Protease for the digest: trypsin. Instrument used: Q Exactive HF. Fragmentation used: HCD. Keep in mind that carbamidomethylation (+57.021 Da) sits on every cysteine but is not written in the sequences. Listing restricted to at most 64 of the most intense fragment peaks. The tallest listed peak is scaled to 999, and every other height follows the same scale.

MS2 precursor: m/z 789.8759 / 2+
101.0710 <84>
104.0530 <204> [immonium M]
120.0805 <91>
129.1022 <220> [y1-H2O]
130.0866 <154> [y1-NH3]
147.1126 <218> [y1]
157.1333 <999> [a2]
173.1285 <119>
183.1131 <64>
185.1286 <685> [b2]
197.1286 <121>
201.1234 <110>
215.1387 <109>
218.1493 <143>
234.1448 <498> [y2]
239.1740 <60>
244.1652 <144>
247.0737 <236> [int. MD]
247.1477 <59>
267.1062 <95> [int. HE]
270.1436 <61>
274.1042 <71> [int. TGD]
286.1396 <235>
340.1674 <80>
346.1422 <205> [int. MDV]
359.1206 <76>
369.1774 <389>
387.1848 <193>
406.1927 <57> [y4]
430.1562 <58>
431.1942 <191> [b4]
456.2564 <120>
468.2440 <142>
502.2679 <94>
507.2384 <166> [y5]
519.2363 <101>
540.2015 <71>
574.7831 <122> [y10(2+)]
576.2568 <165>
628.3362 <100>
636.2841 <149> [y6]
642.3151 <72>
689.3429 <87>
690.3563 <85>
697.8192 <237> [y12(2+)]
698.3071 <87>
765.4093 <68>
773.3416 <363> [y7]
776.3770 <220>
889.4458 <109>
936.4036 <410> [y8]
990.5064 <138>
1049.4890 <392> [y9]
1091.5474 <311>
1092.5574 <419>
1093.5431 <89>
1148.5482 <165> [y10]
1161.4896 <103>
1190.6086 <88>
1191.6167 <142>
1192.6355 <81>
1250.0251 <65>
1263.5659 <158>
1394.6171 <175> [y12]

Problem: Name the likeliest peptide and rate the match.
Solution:
1. AIMDVLYHETGDSK - 99%

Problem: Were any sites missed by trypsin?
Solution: It has none.